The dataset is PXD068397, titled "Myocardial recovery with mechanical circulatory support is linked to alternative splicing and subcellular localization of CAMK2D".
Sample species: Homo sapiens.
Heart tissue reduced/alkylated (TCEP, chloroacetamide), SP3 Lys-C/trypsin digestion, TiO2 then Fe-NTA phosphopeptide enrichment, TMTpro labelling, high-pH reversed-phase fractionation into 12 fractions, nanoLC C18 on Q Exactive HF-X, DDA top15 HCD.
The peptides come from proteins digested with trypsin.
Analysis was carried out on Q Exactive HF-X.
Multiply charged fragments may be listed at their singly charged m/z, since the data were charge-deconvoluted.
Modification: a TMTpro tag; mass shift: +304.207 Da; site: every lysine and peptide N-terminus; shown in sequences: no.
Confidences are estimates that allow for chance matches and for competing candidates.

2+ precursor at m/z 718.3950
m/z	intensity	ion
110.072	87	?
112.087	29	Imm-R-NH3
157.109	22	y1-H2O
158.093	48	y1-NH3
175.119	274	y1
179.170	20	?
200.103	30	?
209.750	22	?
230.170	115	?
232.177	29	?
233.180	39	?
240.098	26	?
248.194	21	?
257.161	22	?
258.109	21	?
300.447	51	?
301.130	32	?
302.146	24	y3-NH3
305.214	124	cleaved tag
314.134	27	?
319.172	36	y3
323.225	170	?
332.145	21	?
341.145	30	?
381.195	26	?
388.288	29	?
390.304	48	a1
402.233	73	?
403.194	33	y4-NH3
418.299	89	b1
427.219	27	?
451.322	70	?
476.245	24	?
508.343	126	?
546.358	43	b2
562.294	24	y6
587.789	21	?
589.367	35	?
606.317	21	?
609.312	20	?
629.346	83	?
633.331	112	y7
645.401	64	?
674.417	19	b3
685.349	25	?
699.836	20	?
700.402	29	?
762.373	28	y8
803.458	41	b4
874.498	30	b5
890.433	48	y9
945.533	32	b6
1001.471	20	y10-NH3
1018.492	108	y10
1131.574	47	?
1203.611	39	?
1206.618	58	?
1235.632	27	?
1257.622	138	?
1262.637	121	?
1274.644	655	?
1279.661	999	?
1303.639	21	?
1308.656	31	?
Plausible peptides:
* LQQEAAATGSR [99%]
Modifications: only the fixed ones
Formula: C53[13C]7H103N17[15N]2O21
Error: +0.2 ppm
Matched intensity: 26%
Backbone bonds with an ion: 8 of 10
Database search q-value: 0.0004
Organism: Homo sapiens
Observed mass: 1434.775 Da
Order not fixed by the main ion series: A7-T8, G9-S10